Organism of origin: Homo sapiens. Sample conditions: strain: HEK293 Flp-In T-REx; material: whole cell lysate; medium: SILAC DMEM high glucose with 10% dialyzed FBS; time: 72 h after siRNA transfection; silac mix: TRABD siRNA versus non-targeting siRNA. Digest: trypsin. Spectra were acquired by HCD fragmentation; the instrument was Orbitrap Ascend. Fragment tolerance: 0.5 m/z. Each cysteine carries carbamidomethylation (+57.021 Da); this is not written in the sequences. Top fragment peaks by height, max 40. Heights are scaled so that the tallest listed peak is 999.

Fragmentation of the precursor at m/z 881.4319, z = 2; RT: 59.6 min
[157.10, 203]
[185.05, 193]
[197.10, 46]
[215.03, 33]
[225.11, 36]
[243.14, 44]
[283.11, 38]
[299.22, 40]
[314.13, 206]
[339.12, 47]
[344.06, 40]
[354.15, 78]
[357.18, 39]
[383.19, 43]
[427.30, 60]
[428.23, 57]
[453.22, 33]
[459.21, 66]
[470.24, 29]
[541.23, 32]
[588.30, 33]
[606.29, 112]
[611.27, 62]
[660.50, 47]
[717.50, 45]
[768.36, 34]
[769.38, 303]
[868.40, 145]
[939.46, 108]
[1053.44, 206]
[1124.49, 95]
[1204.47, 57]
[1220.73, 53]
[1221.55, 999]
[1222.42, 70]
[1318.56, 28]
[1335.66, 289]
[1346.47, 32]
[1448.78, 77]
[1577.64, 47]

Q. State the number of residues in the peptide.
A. The peptide is 15 residues long.

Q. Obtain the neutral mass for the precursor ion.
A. A neutral mass of 1760.849 Da follows from (m/z − 1.00728) × 2.

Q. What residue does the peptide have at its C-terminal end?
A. It is arginine (R).

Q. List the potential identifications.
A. AIELNPANAVYFCNR(+10)
Conf.: 0.99

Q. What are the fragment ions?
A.
- 157.10: a2
- 185.05: y1 or b2
- 299.22: y2
- 314.13: b3
- 427.30: b4
- 459.21: y3
- 470.24: y7++
- 541.23: b5
- 588.30: y4-H2O
- 606.29: y4
- 611.27: y10++
- 769.38: y5
- 868.40: y6
- 939.46: y7
- 1053.44: y8
- 1124.49: y9
- 1204.47: y10-NH3
- 1221.55: y10
- 1222.42: y10 isotope
- 1318.56: y11-NH3
- 1335.66: y11
- 1448.78: y12

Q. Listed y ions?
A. y2, y3, y4, y5, y6, y7, y8, y9, y10, y11 and y12.

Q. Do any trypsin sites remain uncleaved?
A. There are none.

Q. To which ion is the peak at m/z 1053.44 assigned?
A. The peak at m/z 1053.44 is assigned to y8, which represents the last 8 residues (NAVYFCNR), charge 1+.